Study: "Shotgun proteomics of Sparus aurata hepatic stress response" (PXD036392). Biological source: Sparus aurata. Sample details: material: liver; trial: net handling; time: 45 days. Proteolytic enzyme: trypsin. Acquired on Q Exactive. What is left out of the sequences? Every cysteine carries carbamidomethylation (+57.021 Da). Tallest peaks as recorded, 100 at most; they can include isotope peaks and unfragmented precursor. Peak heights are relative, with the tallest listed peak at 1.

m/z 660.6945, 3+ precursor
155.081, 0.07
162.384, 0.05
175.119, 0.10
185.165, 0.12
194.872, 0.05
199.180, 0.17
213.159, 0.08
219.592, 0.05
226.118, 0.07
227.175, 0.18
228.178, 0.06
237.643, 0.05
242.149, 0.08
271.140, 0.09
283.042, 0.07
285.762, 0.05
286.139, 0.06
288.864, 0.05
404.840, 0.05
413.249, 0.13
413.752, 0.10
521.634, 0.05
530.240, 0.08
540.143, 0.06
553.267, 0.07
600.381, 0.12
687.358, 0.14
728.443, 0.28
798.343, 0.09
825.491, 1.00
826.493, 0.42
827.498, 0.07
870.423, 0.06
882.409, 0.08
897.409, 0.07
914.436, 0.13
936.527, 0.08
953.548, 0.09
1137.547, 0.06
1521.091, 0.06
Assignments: PG internal (155.081); y1 (175.119); VL-CO internal (185.165); LL-CO internal (199.180); VL internal (213.159); QP internal (226.118); LL internal (227.175); LL internal isotope (228.178); LQ internal (242.149); VGN internal (271.140); b3 (286.139); y9^2 (413.249); y9^2 isotope (413.752); y6 (600.381); y8 (728.443); b8-NH3 (798.343); y9 (825.491); y9 isotope (826.493); y9 2nd isotope (827.498); b9-NH3 (897.409); b9 (914.436); y10-NH3 (936.527); y10 (953.548)
Shortlist:
* LGDVCVGNVLQPGAGALLAR [fairly confident]
Mods: only the fixed ones; Mass error: -0.3 ppm; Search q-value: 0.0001; Source protein: Acetyl-CoA acyltransferase 1 (ACAA1, A0A671VMM4); Protein positions: 81-100; Protein's organism: Sparus aurata; Neutral mass: 1979.062 Da